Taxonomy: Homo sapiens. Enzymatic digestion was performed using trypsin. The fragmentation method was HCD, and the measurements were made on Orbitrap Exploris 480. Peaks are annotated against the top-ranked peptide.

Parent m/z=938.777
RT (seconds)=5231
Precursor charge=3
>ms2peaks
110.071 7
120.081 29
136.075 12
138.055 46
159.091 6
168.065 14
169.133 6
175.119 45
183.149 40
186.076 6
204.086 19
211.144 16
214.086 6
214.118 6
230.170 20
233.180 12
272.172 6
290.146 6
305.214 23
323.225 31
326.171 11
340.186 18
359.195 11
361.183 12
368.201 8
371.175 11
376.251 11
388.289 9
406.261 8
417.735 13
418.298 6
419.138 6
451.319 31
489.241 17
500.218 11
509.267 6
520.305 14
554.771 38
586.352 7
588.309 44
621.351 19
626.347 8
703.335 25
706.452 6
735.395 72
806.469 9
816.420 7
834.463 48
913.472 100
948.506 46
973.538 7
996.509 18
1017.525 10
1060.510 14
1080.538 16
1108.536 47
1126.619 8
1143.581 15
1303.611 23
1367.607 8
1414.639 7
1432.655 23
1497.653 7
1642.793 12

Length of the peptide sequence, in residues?
Length: 21 residues.

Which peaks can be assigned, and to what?
175.12 = y1 | 290.15 = y2 | 361.18 = y3 | 489.24 = y4 | 588.31 = y5 | 703.34 = y6 | 816.42 = y7 | 913.47 = y8 | 1060.51 = y9 | 1367.61 = y11 | 406.26 = b1 | 520.31 = b2 | 621.35 = b3 | 735.40 = b4 | 834.46 = b5 | 948.51 = b6 | 1108.54 = b7 | 996.51 = y9-CH4SO | 1143.58 = y10-CH4SO | 1303.61 = y11-CH4SO | 1432.66 = y12-CH4SO | 1642.79 = y14-CH4SO | 806.47 = a5 | 1080.54 = a7 | 183.15 = int PI-CO | 211.14 = int PI | 214.12 = int NV | 326.17 = int PLD | 340.19 = int PIE | 371.18 = int C[Carbamidomethyl]PI | 500.22 = int C[Carbamidomethyl]PIE | 120.08 = imm F | 305.21 = tag ion

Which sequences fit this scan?
[TMTpro]-TNTNVNC[Carbamidomethyl]PIEC[Carbamidomethyl]FM[Oxidation]PLDVQADR (confidence 99%)

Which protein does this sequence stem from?
Fibronectin (FN1, P02751), residues 2452 to 2472.